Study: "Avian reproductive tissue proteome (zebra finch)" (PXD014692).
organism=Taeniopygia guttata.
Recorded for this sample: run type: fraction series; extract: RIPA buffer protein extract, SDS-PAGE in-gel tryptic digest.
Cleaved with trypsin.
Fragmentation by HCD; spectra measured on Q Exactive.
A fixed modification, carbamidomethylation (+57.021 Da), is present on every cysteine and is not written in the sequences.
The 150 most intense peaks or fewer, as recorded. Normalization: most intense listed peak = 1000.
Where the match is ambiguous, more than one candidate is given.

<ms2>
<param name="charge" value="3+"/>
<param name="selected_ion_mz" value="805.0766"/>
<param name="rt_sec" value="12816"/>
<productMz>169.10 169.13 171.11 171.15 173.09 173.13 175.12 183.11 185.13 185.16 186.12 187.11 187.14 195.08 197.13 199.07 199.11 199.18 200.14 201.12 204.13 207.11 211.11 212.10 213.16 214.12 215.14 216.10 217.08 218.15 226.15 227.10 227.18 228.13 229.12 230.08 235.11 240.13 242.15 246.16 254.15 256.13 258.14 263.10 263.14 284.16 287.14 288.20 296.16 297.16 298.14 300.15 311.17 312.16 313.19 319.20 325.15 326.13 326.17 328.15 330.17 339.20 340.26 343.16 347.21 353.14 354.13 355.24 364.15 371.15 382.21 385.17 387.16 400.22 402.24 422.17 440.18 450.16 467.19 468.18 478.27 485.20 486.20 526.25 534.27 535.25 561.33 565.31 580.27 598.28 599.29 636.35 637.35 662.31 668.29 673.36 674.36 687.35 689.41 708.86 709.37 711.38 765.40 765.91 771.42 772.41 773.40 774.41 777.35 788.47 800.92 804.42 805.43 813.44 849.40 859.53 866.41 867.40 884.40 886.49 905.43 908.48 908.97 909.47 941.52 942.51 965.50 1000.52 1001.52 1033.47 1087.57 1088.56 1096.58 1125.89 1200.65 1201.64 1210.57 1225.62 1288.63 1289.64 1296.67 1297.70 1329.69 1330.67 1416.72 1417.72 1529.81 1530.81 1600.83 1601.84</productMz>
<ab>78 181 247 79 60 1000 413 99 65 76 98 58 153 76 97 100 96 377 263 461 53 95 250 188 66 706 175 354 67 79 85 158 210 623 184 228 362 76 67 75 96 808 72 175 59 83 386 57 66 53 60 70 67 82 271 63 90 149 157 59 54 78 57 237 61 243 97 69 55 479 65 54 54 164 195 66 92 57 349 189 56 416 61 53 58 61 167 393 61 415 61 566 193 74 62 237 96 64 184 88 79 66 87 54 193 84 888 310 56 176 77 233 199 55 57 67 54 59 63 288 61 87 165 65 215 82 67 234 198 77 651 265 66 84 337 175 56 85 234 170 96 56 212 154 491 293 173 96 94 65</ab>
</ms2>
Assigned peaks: 173.13: int(LS-CO) | 175.12: y1 | 183.11: int(LS-H2O) | 185.13: int(AL) | 199.07: int(SE-H2O) | 201.12: int(LS) | 207.11: int(AY-CO) | 216.10: int(SQ) | 217.08: int(SE) | 228.13: a2 | 229.12: int(LD) | 230.08: int(DN) | 235.11: int(AY) | 256.13: b2 | 287.14: int(SQA) | 288.20: y2 | 313.19: int(QAL) | 343.16: a3 | 353.14: b3-H2O | 354.13: b3-NH3 | 371.15: b3 | 400.22: int(LSQA) | 402.24: y3 | 467.19: b4-H2O | 468.18: b4-NH3 | 485.20: b4 | 486.20: b4 isotope | 565.31: y4 | 580.27: b5-H2O | 598.28: b5 | 599.29: b5 isotope | 636.35: y5 | 668.29: b6-NH3 | 708.86: y12 2+ | 709.37: y12 2+ isotope | 765.40: y13 2+ | 765.91: y13 2+ isotope | 773.40: y6 | 774.41: y6 isotope | 800.92: y14 2+ | 866.41: b8-H2O | 867.40: b8-NH3 | 884.40: b8 | 886.49: y7 | 908.48: y16 2+ | 1000.52: y8 | 1001.52: y8 isotope | 1087.57: y9 | 1200.65: y10 | 1329.69: y11 | 1416.72: y12 | 1417.72: y12 isotope | 1529.81: y13 | 1530.81: y13 isotope | 1600.83: y14 | 1601.84: y14 isotope
Hits:
#1 (fo)-NLDNLSQALSELSNLHAYNLR (0.70)
#2 other (0.30)